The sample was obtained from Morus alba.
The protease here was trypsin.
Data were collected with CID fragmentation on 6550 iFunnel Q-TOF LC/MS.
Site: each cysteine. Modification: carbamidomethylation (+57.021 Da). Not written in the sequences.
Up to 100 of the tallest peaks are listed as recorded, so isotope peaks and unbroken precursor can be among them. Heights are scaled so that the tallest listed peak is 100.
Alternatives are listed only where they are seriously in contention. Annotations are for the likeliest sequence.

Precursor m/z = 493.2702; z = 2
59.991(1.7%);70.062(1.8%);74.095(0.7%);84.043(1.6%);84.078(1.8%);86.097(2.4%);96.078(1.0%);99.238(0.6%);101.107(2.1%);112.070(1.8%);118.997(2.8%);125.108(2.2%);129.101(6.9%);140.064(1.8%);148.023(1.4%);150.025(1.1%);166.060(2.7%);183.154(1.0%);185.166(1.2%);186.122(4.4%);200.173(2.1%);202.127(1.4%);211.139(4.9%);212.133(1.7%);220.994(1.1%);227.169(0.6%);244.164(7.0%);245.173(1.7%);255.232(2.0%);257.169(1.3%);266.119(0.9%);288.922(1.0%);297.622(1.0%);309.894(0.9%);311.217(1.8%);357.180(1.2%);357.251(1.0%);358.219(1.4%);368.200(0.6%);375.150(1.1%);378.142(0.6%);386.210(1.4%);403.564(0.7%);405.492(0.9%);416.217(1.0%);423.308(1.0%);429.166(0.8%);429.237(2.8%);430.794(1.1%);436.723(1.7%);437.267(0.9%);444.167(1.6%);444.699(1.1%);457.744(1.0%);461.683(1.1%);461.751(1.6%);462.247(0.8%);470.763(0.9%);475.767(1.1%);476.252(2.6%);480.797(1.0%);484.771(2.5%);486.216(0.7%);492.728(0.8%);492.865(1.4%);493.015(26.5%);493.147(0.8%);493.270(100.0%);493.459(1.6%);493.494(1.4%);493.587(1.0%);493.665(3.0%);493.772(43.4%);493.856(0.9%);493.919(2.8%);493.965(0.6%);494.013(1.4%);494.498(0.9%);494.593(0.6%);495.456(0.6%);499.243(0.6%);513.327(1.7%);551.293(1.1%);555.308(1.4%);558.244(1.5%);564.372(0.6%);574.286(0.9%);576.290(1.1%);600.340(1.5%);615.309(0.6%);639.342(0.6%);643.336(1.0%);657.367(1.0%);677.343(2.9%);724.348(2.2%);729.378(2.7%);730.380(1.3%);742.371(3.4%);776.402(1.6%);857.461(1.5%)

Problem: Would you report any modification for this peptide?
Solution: No reportable modification.

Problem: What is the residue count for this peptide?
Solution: 9 residues in total.

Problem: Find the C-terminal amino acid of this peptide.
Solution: Lysine [K].

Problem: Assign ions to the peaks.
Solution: 493.270 precursor²⁺, 244.164 y2, 129.101 y1-H2O, 742.371 b7, 429.237 y7²⁺, 729.378 y6, 86.097 L/I immonium, 724.348 b7-H2O, 101.107 K immonium, 70.062 P immonium, 84.043 E-H2O immonium, 600.340 y5, 857.461 y7, 386.210 b4, 730.380 y6 iso1, 357.251 y3, 457.744 y8²⁺, 486.216 internal EENI, 368.200 b4-H2O

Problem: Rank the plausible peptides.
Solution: AGKEENIPK, 0.99

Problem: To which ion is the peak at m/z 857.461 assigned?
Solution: Peak m/z 857.461 -> y7: the last 7 residues (KEENIPK), charge 1+.

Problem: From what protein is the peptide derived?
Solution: Fructose-bisphosphate aldolase (L484_013807, W9R450, Morus notabilis), residues 309 to 317; it is shared, with other genes numbering 1.

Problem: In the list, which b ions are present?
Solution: b4 and b7.